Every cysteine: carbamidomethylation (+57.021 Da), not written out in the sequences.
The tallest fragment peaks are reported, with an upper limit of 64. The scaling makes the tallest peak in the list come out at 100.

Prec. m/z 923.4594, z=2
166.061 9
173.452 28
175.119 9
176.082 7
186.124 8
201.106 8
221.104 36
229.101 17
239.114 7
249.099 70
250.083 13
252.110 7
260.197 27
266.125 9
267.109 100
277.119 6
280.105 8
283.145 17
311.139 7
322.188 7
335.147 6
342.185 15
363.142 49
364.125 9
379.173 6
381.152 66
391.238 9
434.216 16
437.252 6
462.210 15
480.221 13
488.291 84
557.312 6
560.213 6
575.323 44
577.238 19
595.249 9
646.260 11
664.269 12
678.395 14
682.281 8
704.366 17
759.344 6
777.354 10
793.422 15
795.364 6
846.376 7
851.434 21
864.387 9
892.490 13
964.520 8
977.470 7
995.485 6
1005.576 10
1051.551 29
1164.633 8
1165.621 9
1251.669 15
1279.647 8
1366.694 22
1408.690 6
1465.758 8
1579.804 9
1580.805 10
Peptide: EHNVDSISLFESPMLK
Estimated confidence: confident, 99%
Formula: C81H128N20O27S
Monoisotopic mass: 1844.8978 Da
Mass error: +3.5 ppm
Share of listed intensity explained: 73%
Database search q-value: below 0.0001
Neutral mass: 1844.904 Da
Order taken from the database: E1-H2, L15-K16
Assignments: {"260.20": "y2", "391.24": "y3", "488.29": "y4", "575.32": "y5", "704.37": "y6", "851.43": "y7", "964.52": "y8", "1051.55": "y9", "1164.63": "y10", "1251.67": "y11", "1366.69": "y12", "1465.76": "y13", "1579.80": "y14", "267.11": "b2", "381.15": "b3", "480.22": "b4", "595.25": "b5", "682.28": "b6", "795.36": "b7", "995.49": "b9", "557.31": "y5-H2O", "249.10": "b2-H2O", "363.14": "b3-H2O", "364.13": "b3-NH3", "462.21": "b4-H2O", "577.24": "b5-H2O", "664.27": "b6-H2O", "777.35": "b7-H2O", "864.39": "b8-H2O", "977.47": "b9-H2O", "239.11": "a2", "201.11": "int PM-CO", "229.10": "int PM", "252.11": "int HN", "277.12": "int FE", "342.19": "int PML", "1580.81": "y14 M+1"}
Further peaks fit a co-eluting peptide: FYEENCLVDQIYVR (2+, m/z 924.44): y1 175.12, b2 311.14, y3 437.25, y5 678.40, y6 793.42, y7 892.49, y8 1005.58, y10 1279.65, y11 1408.69

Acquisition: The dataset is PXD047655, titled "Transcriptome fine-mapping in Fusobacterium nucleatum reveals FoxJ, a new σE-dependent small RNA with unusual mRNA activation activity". The sample was sourced from Fusobacterium nucleatum subsp. nucleatum ATCC 23726. Experimental condition: strain: ATCC 23726; material: cells; genome: NZ_CP028109.1. Digest: trypsin. Instrument: Orbitrap Fusion, HCD.